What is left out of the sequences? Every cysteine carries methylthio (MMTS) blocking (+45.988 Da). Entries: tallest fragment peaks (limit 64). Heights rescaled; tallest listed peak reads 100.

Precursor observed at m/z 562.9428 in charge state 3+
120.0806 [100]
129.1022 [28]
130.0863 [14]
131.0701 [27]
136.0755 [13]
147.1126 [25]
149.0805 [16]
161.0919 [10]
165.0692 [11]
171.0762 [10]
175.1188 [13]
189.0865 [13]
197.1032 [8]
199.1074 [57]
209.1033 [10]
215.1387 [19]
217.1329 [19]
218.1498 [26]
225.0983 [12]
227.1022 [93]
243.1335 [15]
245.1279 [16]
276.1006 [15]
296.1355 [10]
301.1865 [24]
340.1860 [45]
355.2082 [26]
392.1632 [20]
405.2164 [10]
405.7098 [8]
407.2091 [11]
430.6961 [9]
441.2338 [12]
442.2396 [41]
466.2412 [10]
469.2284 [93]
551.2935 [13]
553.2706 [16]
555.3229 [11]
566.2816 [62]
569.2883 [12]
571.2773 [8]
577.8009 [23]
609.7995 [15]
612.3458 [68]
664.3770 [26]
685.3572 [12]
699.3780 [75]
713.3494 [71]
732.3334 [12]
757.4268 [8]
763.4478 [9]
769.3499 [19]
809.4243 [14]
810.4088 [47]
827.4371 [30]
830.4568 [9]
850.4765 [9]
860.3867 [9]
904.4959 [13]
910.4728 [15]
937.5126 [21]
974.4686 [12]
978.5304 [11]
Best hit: PELEPFM[Oxidation]QSGISHAK
Chance of being right: 0.99
Molecular formula: C74H115N19O24S
Monoisotopic mass: 1685.8083 Da
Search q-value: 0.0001
Taxon: Marchantia polymorpha
Measured neutral mass: 1685.807 Da
Order not shown by the fragments: P1-E2
Annotated peaks: 147.1126 -> y1, 218.1498 -> y2, 355.2082 -> y3, 442.2396 -> y4, 555.3229 -> y5, 612.3458 -> y6, 699.3780 -> y7, 827.4371 -> y8, 974.4686 -> y9, 609.7995 -> y11^2, 227.1022 -> b2, 340.1860 -> b3, 469.2284 -> b4, 566.2816 -> b5, 713.3494 -> b6, 860.3867 -> b7, 129.1022 -> y1-H2O, 130.0863 -> y1-NH3, 809.4243 -> y8-H2O, 810.4088 -> y8-NH3, 405.2164 -> y8-H2O^2, 405.7098 -> y8-NH3^2, 910.4728 -> y9-CH4SO, 577.8009 -> y11-CH4SO^2, 199.1074 -> a2, 441.2338 -> a4, 685.3572 -> a6, 197.1032 -> internal-SH-CO, 209.1033 -> internal-HA, 215.1387 -> internal-EL-CO, 217.1329 -> internal-PF-CO, 225.0983 -> internal-SH, 243.1335 -> internal-EL, 245.1279 -> internal-PF, 276.1006 -> internal-M[Oxidation]Q, 296.1355 -> internal-SHA, 392.1632 -> internal-PFM[Oxidation], 120.0806 -> imm F

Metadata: The sample originates from Marchantia polymorpha. The protein sample was treated with trypsin for digestion. Instrument: Orbitrap Exploris 480, HCD.